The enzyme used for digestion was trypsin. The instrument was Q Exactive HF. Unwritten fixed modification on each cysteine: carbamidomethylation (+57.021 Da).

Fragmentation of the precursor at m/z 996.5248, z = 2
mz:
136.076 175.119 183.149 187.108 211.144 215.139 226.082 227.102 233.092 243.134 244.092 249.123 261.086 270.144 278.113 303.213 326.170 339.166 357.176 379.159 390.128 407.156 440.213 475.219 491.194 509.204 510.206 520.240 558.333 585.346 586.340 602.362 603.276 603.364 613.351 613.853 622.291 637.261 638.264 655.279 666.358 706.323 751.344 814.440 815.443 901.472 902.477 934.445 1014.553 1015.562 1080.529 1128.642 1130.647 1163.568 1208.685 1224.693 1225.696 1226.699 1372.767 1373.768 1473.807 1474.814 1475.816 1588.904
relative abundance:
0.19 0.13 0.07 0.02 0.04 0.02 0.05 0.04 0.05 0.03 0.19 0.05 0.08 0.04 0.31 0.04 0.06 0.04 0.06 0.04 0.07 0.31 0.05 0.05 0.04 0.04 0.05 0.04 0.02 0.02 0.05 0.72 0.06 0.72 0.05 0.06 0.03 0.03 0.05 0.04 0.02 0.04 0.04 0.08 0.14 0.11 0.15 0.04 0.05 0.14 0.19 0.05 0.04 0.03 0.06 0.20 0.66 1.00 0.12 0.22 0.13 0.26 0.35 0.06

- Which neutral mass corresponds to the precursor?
  1991.035 Da = 2 × (m/z − 1.00728).

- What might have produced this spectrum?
  YNEITFPILSPDPTTKR
Certainty: 99%
Close rivals: none close

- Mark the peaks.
  175.12 -> y1+, 303.21 -> y2+, 602.36 -> y5+, 814.44 -> y7+, 901.47 -> y8+, 1014.55 -> y9+, 1224.69 -> y11+, 278.11 -> b2+, 407.16 -> b3+, 520.24 -> b4+, 261.09 -> b2-NH3+, 390.13 -> b3-NH3+, 603.28 -> b5-H2O+, 379.16 -> a3+, 339.17 -> int(NEI-H2O), 357.18 -> int(NEI), 136.08 -> imm. Y